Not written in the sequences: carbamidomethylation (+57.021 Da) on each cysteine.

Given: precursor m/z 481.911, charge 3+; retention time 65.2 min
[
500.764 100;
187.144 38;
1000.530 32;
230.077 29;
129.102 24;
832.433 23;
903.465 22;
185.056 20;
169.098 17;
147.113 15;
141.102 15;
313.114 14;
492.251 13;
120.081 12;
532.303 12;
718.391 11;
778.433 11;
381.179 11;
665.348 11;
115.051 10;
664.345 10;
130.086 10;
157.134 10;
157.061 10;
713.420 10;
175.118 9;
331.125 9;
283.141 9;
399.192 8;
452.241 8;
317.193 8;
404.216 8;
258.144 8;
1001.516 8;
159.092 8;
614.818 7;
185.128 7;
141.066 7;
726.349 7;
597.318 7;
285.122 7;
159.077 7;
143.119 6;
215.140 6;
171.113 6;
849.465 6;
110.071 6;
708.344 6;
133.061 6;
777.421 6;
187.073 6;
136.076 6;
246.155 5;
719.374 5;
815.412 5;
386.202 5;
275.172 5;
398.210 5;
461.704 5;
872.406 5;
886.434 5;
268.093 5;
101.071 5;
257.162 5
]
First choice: NN(deam)TIPANWKEQK, probability 0.75; N(deam)NTIPANWKEQK, probability 0.20
These differ only in where the modification sits.
Species: Saccharomyces cerevisiae
Observed mass: 1442.711 Da
Peaks accounted for, taking the likeliest candidate:
101.071 → imm(Q)
129.102 → y1-H2O
130.086 → y1-NH3
141.102 → internal PA-CO
147.113 → y1
159.092 → imm(W)
169.098 → internal PA
187.144 → internal TI-CO
215.140 → internal TI
230.077 → b2
257.162 → y2-H2O
258.144 → y2-NH3
275.172 → y2
283.141 → internal PAN
313.114 → b3-H2O
331.125 → b3
386.202 → y3-H2O
404.216 → y3
452.241 → y7^2
492.251 → y8-NH3^2
500.764 → y8^2
532.303 → y4
597.318 → internal PANWK
665.348 → y11^2
718.391 → y5
726.349 → b7
815.412 → y6-NH3
832.433 → y6
886.434 → y7-NH3
903.465 → y7
1000.530 → y8

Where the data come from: The sample derives from Saccharomyces cerevisiae. Sample conditions: material: mitochondria. Proteins were subjected to digestion with trypsin. Acquisition was done on Orbitrap Exploris 480.